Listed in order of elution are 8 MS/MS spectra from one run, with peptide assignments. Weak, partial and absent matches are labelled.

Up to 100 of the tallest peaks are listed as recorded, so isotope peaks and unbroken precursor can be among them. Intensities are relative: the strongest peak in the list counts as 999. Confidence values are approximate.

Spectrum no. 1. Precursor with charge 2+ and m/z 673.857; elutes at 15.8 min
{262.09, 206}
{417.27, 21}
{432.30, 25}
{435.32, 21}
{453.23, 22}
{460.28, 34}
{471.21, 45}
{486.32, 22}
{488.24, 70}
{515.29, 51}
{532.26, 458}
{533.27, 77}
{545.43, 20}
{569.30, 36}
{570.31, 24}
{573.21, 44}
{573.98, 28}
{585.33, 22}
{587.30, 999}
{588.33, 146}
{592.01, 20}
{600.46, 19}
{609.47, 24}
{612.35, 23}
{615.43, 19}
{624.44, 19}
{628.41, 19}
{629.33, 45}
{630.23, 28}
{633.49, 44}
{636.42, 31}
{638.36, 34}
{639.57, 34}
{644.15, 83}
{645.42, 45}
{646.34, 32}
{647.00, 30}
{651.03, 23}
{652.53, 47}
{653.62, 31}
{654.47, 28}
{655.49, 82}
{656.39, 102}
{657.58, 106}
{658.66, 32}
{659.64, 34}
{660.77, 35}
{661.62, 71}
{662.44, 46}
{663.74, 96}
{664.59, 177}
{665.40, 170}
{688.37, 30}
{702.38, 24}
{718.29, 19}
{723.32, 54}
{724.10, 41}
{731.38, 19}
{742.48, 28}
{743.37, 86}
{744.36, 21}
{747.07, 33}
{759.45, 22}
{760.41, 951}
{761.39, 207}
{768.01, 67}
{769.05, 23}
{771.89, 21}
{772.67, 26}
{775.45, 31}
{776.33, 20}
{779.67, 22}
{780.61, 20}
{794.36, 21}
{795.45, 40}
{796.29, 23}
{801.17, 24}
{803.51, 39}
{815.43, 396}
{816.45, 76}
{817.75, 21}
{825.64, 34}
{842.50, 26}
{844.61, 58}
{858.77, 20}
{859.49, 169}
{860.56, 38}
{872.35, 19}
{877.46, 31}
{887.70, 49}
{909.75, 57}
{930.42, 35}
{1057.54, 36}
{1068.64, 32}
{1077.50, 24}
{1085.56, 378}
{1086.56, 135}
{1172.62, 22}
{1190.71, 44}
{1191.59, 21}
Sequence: RLFN(deam)LDVPESR - 99%
Fragment ions: [(262.09, "y2"), (417.27, "b3"), (471.21, "y4-NH3"), (488.24, "y4"), (515.29, "b4-NH3"), (532.26, "b4"), (533.27, "b4 isotope"), (569.30, "y5-H2O"), (587.30, "y5"), (588.33, "y5 isotope"), (628.41, "b5-NH3"), (645.42, "b5"), (702.38, "y6"), (742.48, "b6-H2O"), (743.37, "b6-NH3"), (744.36, "b6-NH3 isotope"), (760.41, "b6"), (761.39, "b6 isotope"), (815.43, "y7"), (816.45, "y7 isotope"), (842.50, "b7-NH3"), (859.49, "b7"), (860.56, "b7 isotope"), (930.42, "y8"), (1077.50, "y9"), (1085.56, "b9"), (1086.56, "b9 isotope")]

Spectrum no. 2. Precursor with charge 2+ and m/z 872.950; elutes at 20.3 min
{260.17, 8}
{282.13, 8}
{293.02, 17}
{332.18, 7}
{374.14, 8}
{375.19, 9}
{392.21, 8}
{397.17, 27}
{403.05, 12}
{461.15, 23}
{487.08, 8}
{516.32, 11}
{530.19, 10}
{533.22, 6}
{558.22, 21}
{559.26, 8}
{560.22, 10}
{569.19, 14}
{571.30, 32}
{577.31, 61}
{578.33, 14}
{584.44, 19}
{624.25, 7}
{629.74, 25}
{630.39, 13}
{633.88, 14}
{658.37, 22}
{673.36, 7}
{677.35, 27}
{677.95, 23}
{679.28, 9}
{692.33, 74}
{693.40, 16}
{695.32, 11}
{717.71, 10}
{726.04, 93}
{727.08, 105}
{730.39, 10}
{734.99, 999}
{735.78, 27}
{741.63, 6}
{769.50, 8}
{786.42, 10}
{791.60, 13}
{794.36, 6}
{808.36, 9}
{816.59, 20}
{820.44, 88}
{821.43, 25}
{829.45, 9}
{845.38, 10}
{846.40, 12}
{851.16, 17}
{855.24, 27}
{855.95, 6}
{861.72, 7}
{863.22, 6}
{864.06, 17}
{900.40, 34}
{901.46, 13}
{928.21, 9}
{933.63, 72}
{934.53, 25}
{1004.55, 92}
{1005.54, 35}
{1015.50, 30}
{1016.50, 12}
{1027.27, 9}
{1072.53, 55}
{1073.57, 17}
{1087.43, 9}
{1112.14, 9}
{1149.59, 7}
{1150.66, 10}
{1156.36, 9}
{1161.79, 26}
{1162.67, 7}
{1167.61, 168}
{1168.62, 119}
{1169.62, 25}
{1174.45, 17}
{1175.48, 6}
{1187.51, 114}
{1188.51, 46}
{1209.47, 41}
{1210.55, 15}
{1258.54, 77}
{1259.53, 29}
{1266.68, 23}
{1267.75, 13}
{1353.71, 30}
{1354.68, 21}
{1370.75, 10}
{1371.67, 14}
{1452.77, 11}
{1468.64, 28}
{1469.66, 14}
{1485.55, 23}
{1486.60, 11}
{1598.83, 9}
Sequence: LYPIAN(deam)GN(deam)NQSPVDIK - 70%; or LYPIAN(deam)GNN(deam)QSPVDIK - 15%; or none of these - 15%
These differ only in where the modification sits.
Fragment ions (first sequence): [(558.22, "b5"), (559.26, "b5 isotope"), (571.30, "y5"), (629.74, "y12²⁺"), (658.37, "y6"), (677.35, "y13-H2O²⁺"), (726.04, "y14-H2O²⁺"), (734.99, "y14²⁺"), (900.40, "y8"), (901.46, "y8 isotope"), (1015.50, "y9"), (1016.50, "y9 isotope"), (1072.53, "y10"), (1073.57, "y10 isotope"), (1187.51, "y11"), (1188.51, "y11 isotope"), (1258.54, "y12"), (1259.53, "y12 isotope"), (1485.55, "b14"), (1486.60, "b14 isotope")]

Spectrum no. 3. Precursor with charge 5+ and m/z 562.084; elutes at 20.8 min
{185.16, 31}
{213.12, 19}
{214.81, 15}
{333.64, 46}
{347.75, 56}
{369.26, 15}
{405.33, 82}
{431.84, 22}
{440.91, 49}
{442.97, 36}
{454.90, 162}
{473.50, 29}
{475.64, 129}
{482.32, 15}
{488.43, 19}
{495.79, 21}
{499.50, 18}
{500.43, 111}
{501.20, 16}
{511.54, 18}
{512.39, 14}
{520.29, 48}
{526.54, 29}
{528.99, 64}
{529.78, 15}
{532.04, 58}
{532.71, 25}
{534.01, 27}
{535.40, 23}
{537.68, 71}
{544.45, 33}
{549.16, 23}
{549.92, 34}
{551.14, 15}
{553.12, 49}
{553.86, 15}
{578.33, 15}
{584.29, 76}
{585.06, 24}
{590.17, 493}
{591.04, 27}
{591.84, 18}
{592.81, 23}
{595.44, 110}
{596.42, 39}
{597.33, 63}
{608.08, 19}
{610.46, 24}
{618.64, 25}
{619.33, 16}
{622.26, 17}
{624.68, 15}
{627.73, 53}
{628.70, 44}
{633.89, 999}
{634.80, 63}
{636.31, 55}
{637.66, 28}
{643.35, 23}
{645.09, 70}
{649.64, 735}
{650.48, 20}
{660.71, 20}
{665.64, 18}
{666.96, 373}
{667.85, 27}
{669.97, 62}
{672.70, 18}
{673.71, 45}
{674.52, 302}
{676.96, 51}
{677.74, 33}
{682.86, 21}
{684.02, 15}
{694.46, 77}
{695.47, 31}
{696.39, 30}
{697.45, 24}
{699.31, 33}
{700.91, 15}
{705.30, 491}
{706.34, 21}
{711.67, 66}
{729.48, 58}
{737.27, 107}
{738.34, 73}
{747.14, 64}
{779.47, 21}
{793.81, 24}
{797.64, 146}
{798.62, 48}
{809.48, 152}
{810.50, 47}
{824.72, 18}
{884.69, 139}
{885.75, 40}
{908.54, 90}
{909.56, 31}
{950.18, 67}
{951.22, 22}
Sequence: none found

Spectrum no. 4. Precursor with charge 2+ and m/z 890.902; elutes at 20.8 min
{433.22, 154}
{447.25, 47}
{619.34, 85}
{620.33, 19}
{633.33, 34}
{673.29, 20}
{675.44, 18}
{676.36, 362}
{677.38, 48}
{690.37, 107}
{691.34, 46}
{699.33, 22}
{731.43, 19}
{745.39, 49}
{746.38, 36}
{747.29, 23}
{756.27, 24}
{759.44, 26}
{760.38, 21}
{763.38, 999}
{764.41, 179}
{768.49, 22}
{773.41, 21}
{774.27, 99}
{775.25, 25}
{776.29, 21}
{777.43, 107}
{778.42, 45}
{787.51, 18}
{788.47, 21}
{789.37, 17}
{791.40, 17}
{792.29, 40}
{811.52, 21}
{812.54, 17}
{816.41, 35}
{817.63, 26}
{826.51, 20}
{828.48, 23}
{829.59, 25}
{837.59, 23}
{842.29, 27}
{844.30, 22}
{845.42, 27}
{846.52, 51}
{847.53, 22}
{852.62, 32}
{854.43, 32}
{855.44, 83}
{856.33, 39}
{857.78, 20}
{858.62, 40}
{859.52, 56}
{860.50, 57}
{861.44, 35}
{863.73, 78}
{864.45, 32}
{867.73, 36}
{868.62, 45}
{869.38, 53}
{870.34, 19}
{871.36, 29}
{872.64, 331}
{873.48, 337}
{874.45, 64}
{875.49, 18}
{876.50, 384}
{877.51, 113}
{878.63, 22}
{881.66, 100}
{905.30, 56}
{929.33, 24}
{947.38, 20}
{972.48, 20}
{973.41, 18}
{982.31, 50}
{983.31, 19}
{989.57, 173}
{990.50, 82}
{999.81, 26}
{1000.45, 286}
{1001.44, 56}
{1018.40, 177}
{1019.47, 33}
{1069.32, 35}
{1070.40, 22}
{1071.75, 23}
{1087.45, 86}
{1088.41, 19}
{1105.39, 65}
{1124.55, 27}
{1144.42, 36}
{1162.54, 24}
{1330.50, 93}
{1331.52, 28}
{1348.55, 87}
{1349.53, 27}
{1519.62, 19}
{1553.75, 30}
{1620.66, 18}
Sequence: unknown

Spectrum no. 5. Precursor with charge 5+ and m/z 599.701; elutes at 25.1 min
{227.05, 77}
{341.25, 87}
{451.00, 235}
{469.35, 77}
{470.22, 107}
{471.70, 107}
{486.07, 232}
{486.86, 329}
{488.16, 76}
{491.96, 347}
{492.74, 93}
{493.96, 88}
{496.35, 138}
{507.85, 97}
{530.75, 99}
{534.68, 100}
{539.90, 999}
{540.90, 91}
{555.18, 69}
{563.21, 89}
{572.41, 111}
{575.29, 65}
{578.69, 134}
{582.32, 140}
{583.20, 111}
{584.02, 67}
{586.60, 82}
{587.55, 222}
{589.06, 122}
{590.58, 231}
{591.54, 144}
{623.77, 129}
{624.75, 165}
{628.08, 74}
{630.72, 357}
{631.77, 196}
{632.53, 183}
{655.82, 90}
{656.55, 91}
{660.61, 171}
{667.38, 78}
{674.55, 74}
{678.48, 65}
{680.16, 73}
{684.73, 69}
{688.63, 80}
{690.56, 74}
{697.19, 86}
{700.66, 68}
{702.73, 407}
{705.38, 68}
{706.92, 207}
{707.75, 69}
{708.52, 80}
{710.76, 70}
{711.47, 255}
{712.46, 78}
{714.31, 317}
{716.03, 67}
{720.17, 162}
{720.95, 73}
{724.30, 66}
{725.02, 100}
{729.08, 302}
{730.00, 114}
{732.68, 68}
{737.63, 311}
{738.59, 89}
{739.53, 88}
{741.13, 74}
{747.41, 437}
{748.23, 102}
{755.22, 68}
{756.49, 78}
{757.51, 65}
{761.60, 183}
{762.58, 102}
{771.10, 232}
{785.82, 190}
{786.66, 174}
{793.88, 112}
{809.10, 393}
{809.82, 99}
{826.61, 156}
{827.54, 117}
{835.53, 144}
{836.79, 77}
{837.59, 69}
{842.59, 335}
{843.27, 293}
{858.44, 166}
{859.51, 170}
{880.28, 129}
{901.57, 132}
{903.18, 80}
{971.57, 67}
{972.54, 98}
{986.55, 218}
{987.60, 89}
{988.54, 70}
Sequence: not identified

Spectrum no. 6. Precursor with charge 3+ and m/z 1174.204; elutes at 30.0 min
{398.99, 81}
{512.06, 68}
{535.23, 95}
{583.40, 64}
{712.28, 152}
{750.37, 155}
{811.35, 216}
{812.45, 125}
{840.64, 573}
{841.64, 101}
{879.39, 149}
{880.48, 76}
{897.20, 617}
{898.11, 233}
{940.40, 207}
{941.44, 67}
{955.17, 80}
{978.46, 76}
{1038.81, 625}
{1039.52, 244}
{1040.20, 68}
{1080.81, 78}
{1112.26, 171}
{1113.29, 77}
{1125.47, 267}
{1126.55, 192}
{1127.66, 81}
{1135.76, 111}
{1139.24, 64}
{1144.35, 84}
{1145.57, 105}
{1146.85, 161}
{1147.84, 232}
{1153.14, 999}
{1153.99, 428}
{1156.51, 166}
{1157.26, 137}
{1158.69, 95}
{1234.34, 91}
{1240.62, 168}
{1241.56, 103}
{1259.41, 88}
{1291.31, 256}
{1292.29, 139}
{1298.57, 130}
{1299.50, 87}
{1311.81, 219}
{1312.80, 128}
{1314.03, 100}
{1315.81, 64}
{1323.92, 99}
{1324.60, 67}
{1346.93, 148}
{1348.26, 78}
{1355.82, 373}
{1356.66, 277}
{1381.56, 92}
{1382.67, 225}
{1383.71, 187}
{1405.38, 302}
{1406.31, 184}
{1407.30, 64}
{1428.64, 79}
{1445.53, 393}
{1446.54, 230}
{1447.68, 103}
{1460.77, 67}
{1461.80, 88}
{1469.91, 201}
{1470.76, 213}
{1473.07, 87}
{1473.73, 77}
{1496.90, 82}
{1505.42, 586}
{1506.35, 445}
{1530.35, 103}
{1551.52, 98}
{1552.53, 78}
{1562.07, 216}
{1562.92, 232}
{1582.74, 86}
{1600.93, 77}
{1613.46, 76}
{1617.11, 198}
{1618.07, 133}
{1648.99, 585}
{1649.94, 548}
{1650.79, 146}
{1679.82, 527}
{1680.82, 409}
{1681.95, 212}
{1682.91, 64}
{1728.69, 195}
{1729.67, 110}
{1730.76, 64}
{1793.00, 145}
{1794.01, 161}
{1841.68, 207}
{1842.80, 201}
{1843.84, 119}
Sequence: unassigned

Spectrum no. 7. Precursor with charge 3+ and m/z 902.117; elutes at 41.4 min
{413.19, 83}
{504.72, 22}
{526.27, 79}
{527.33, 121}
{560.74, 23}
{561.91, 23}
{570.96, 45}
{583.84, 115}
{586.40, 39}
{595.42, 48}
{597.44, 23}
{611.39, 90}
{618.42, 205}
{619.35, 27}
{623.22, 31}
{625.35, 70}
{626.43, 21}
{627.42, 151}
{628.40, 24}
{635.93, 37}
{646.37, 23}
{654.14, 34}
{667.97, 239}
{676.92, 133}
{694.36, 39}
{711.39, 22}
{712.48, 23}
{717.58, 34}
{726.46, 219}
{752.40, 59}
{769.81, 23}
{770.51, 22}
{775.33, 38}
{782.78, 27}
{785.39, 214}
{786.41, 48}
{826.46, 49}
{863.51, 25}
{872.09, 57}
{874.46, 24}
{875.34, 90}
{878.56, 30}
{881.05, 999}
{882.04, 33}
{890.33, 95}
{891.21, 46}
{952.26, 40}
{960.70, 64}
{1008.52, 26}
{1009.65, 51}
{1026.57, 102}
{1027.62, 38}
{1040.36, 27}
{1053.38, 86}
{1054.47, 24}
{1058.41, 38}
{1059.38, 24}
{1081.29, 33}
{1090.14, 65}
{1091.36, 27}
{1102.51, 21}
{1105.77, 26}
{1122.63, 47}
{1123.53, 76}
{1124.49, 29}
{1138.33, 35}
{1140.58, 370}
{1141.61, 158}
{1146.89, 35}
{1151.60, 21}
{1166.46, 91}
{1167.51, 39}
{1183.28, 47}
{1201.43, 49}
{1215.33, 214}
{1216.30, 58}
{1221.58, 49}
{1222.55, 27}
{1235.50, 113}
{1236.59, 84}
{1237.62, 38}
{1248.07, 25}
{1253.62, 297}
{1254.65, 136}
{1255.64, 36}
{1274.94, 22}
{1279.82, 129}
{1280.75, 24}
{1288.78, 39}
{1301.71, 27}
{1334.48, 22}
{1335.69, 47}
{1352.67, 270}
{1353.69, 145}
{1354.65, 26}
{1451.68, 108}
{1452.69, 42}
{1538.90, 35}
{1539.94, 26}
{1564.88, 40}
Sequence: RM(ox)PC(cam)AE(me)DYLSVVLNQLC(cam)VLHEK - 45%; or R(me)M(ox)PC(cam)AEDYLSVVLNQLC(cam)VLHEK - 30%; or none of these - 25%
These differ only in where the modification sits.
Fragment ions (first sequence): [(413.19, "y3"), (526.27, "y4"), (527.33, "b8²⁺"), (583.84, "b9²⁺"), (618.42, "b10-H2O²⁺ or y10-H2O²⁺"), (625.35, "y5"), (626.43, "y5 isotope"), (627.42, "b10²⁺ or y10²⁺"), (667.97, "b11-H2O²⁺ or y11-H2O²⁺"), (676.92, "b11²⁺ or y11²⁺"), (726.46, "b12²⁺ or y12²⁺"), (775.33, "b6"), (785.39, "y6"), (786.41, "y6 isotope"), (826.46, "y14²⁺"), (890.33, "b7"), (891.21, "b7 isotope"), (1008.52, "y8-H2O"), (1026.57, "y8"), (1027.62, "y8 isotope"), (1053.38, "b8"), (1054.47, "b8 isotope"), (1090.14, "b18²⁺"), (1123.53, "y9-NH3"), (1124.49, "y9-NH3 isotope"), (1140.58, "y9"), (1141.61, "y9 isotope"), (1166.46, "b9"), (1167.51, "b9 isotope"), (1215.33, "b20²⁺"), (1235.50, "b10-H2O"), (1253.62, "y10"), (1254.65, "y10 isotope"), (1279.82, "b21²⁺"), (1352.67, "y11 or b11"), (1451.68, "b12"), (1452.69, "b12 isotope"), (1538.90, "y13"), (1539.94, "y13 isotope"), (1564.88, "b13")]

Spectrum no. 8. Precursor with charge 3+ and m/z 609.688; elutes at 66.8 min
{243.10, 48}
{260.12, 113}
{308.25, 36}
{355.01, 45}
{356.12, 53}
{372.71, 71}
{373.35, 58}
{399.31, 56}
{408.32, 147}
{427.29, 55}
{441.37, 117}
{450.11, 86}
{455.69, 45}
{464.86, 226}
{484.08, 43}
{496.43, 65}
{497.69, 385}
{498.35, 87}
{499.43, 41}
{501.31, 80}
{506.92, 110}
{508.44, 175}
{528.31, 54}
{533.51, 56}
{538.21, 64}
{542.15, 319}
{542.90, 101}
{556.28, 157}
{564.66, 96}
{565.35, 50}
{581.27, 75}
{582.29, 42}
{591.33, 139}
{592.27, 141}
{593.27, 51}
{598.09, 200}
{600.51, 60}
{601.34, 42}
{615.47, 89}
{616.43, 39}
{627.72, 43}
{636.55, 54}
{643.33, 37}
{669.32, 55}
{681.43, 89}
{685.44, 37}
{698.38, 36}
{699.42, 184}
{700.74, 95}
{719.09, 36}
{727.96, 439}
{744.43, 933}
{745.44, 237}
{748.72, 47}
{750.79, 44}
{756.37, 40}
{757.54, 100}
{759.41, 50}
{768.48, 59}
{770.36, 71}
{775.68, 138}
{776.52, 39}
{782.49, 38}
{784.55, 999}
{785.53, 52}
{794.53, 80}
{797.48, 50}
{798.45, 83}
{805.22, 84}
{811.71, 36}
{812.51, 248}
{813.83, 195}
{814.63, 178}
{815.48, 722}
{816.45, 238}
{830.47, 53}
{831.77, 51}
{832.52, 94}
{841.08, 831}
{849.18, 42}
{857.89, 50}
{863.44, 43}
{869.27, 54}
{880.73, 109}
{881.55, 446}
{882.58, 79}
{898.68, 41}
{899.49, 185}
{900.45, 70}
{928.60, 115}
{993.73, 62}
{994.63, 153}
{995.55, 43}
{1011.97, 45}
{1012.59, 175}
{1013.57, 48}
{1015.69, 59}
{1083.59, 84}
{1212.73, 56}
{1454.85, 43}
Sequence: LSLLEE(me)LSLAENQLLK - 90%
Fragment ions: [(260.12, "y2"), (308.25, "y5²⁺"), (372.71, "y6²⁺"), (373.35, "y3"), (408.32, "y7²⁺"), (427.29, "b4"), (441.37, "b8-H2O²⁺"), (450.11, "b8²⁺"), (464.86, "y8²⁺"), (497.69, "b9-H2O²⁺"), (501.31, "y4"), (506.92, "b9²⁺"), (508.44, "y9²⁺"), (528.31, "a5"), (542.15, "b10²⁺"), (556.28, "b5"), (564.66, "y10²⁺"), (598.09, "b11-H2O²⁺"), (615.47, "y5"), (616.43, "y5 isotope"), (636.55, "y11²⁺"), (681.43, "b6-H2O"), (699.42, "b6"), (700.74, "y12²⁺"), (727.96, "b13²⁺"), (744.43, "y6"), (745.44, "y6 isotope"), (757.54, "y13²⁺"), (775.68, "b14-H2O²⁺"), (784.55, "b14²⁺"), (794.53, "b7-H2O"), (797.48, "y7-H2O"), (798.45, "y7-NH3"), (805.22, "y14-H2O²⁺"), (812.51, "b7"), (813.83, "y14²⁺"), (815.48, "y7"), (816.45, "y7 isotope"), (841.08, "b15²⁺"), (881.55, "b8-H2O"), (882.58, "b8-H2O isotope"), (899.49, "b8"), (900.45, "b8 isotope"), (928.60, "y8"), (994.63, "b9-H2O"), (995.55, "b9-H2O isotope"), (1012.59, "b9"), (1013.57, "b9 isotope"), (1015.69, "y9"), (1083.59, "b10"), (1212.73, "b11"), (1454.85, "b13")]

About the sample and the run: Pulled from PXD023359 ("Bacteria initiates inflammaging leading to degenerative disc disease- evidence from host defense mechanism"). The material is from Homo sapiens. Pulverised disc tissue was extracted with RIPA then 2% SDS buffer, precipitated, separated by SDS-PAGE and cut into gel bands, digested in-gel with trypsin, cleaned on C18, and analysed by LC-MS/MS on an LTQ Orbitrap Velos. Conditions of this sample: clinical group: herniated disc. Proteolysis was carried out with trypsin. Acquisition: CID on LTQ Orbitrap Velos. Fragment masses are of low resolution, good to about 0.5 m/z.